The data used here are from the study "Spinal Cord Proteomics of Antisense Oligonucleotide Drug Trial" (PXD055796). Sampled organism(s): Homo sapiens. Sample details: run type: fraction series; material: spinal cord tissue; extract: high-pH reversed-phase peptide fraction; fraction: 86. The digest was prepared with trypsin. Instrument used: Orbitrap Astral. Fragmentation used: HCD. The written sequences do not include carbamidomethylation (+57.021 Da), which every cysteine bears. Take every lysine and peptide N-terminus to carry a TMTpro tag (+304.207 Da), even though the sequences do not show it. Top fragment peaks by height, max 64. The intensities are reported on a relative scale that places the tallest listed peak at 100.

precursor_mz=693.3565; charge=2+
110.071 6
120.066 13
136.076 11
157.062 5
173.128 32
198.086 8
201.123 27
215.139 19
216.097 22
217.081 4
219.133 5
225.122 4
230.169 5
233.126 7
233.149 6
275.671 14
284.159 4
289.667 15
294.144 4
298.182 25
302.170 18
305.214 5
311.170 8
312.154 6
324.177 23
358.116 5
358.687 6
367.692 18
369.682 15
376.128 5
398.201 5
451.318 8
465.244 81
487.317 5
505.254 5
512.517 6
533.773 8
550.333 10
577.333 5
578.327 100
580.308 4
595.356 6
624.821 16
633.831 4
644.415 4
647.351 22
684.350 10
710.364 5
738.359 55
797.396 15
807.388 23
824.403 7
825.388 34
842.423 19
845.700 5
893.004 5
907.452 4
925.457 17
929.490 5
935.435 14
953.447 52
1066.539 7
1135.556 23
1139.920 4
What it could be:
- CICSQLSLT (99%)
Chemical formula: C51[13C]7H101N13[15N]2O19S2; Calculated mass: 1384.7015 Da; Error: -2.2 ppm; Intensity explained: 62%; Backbone bonds with an ion: 8 of 8; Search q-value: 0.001; Specificity: one end was not made by the enzyme
Labelled peaks:
120.066	y1+
173.128	int. LS-CO
198.086	int. SQ-H2O
201.123	int. LS
215.139	y2-H2O+
216.097	int. SQ
233.149	y2+
302.170	y3-H2O+
305.214	whole tag
358.116	int. CSQ-H2O
376.128	int. CSQ
465.244	b1+
550.333	a2+
578.327	b2+
684.350	parent-H2O++
710.364	a3+
738.359	b3+
797.396	a4+
825.388	b4+
925.457	a5+
935.435	b5-H2O+
953.447	b5+
1066.539	b6+
1135.556	b7-H2O+